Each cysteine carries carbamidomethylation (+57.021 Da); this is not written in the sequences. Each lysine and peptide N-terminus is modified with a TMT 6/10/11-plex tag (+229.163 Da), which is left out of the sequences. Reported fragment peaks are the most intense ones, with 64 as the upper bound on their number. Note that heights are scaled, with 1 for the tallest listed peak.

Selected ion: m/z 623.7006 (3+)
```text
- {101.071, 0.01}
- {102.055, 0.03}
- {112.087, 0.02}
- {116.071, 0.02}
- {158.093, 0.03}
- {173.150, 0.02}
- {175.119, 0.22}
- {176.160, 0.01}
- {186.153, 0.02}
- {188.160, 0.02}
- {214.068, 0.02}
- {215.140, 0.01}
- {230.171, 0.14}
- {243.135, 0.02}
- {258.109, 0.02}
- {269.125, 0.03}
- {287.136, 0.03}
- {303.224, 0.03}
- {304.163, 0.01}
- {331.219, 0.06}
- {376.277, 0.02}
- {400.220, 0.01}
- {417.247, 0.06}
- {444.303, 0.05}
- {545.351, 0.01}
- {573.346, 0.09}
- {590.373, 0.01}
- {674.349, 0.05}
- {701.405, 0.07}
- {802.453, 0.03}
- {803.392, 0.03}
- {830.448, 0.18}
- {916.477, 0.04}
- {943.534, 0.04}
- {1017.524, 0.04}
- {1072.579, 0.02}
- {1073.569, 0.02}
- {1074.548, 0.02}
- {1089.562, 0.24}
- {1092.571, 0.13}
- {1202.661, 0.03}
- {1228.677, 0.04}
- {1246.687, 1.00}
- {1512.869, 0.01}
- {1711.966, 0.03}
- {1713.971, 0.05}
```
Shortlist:
- QCEINYVKK, tentative
- TLPRWQIWLAAER, speculative
Neutral mass: 1868.080 Da
Interpreted peaks (top candidate):
mz,ion
101.071,Q immonium
102.055,E immonium
230.171,cleaved tag
376.277,y1

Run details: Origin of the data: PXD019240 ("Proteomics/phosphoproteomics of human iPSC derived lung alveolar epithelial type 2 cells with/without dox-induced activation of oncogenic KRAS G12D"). Sample organism: Homo sapiens. For digestion, trypsin was used. The instrument used was Q Exactive HF-X. Fragment peaks have been charge-reduced to 1+ wherever their charge could be determined.